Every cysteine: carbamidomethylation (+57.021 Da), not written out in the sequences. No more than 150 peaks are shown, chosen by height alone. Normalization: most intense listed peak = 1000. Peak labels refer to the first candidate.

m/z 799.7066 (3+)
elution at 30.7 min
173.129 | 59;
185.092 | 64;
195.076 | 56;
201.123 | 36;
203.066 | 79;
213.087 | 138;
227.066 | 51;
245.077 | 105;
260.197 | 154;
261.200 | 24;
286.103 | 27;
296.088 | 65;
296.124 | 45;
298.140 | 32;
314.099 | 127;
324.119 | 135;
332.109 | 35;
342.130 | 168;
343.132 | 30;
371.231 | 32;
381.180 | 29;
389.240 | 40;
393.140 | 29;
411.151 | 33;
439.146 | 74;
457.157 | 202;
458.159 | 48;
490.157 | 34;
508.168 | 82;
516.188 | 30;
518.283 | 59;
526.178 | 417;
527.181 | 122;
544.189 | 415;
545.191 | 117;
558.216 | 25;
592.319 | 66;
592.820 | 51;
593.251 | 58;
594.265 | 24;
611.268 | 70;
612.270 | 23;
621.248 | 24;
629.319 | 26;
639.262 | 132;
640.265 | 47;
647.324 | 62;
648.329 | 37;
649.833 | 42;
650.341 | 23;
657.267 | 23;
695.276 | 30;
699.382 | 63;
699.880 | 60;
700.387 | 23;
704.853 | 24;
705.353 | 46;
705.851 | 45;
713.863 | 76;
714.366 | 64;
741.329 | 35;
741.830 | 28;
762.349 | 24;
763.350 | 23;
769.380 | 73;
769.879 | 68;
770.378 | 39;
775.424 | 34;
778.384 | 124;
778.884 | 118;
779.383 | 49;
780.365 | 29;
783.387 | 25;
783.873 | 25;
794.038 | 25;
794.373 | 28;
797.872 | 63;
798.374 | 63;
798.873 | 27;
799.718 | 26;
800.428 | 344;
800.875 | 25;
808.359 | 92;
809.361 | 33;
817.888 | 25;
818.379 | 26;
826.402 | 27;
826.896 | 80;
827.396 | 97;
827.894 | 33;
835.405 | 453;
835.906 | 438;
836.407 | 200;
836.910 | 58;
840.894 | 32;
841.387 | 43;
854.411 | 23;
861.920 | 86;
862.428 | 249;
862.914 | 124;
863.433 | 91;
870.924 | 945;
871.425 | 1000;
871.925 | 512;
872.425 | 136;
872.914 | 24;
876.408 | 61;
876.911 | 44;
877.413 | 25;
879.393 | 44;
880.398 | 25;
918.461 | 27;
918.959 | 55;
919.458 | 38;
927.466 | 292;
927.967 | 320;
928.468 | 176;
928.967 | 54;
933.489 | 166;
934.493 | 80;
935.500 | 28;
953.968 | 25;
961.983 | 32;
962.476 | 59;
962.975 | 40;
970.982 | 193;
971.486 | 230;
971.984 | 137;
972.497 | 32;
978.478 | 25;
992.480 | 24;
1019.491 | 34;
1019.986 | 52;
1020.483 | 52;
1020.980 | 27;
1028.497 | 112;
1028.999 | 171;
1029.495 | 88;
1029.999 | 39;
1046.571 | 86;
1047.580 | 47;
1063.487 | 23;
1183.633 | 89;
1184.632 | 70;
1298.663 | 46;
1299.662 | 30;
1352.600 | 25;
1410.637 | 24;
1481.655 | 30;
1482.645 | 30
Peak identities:
173.129 → internal-SL-CO
185.092 → a2
195.076 → b2-H2O
201.123 → internal-SL
203.066 → internal-DS
213.087 → b2
227.066 → internal-ED-H2O
245.077 → internal-ED
260.197 → y2
261.200 → y2 M+1
314.099 → internal-EDS-H2O
324.119 → b3-H2O
332.109 → internal-EDS
342.130 → b3
343.132 → b3 M+1
371.231 → y3-H2O
389.240 → y3
439.146 → b4-H2O
457.157 → b4
458.159 → b4 M+1
518.283 → y4
526.178 → b5-H2O
527.181 → b5-H2O M+1
544.189 → b5
545.191 → b5 M+1
592.319 → y10²⁺
592.820 → y10²⁺ M+1
629.319 → y5-H2O
639.262 → b6-H2O
640.265 → b6-H2O M+1
647.324 → y5
648.329 → y5 M+1
649.833 → y11²⁺
650.341 → y11²⁺ M+1
657.267 → b6
704.853 → y12-H2O²⁺
705.353 → y12-NH3²⁺
705.851 → y12-NH3²⁺ M+1
713.863 → y12²⁺
714.366 → y12²⁺ M+1
769.380 → y13-H2O²⁺
769.879 → y13-H2O²⁺ M+1
770.378 → y13-H2O²⁺ M+2
775.424 → y6
778.384 → y13²⁺
778.884 → y13²⁺ M+1
779.383 → y13²⁺ M+2
794.038 → prec-NH3³⁺
794.373 → prec-NH3³⁺ M+1
826.402 → y14-H2O²⁺
826.896 → y14-NH3²⁺
827.396 → y14-NH3²⁺ M+1
827.894 → y14-NH3²⁺ M+2
835.405 → y14²⁺
835.906 → y14²⁺ M+1
836.407 → y14²⁺ M+2
836.910 → y14²⁺ M+3
861.920 → y15-H2O²⁺
870.924 → y15²⁺
871.425 → y15²⁺ M+1
871.925 → y15²⁺ M+2
872.425 → y15²⁺ M+3
918.461 → y16-H2O²⁺
918.959 → y16-NH3²⁺
919.458 → y16-NH3²⁺ M+1
927.466 → y16²⁺
927.967 → y16²⁺ M+1
928.468 → y16²⁺ M+2
928.967 → y16²⁺ M+3
933.489 → y8
934.493 → y8 M+1
935.500 → y8 M+2
961.983 → y17-H2O²⁺
962.476 → y17-NH3²⁺
962.975 → y17-NH3²⁺ M+1
970.982 → y17²⁺
971.486 → y17²⁺ M+1
971.984 → y17²⁺ M+2
1019.491 → y18-H2O²⁺
1019.986 → y18-NH3²⁺
1020.483 → y18-NH3²⁺ M+1
1020.980 → y18-NH3²⁺ M+2
1028.497 → y18²⁺
1028.999 → y18²⁺ M+1
1029.495 → y18²⁺ M+2
1029.999 → y18²⁺ M+3
1046.571 → y9
1047.580 → y9 M+1
1183.633 → y10
1184.632 → y10 M+1
1298.663 → y11
1299.662 → y11 M+1
Putative peptide: [Gln->pyro-Glu]-QTEDSLANEQDHLASKEEELK, 99%
Elemental formula: C99H157N27O42
Precursor error: +0.0 ppm
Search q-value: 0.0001
Source protein: Kinectin (Ktn1, Q61595)
Position in protein: 621-641
Organism: Mus musculus
Observed mass: 2396.098 Da
Order taken from the database: Q1-T2, A14-S15, L20-K21

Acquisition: Organism(s): Mus musculus. The sample: strain: B16F10; material: cells; genotype: stable expression of TurboID-MFN2; extract: streptavidin pull-down of biotinylated proteins. Protease for the digest: trypsin. Tandem mass spectra were obtained on Q Exactive by means of HCD fragmentation.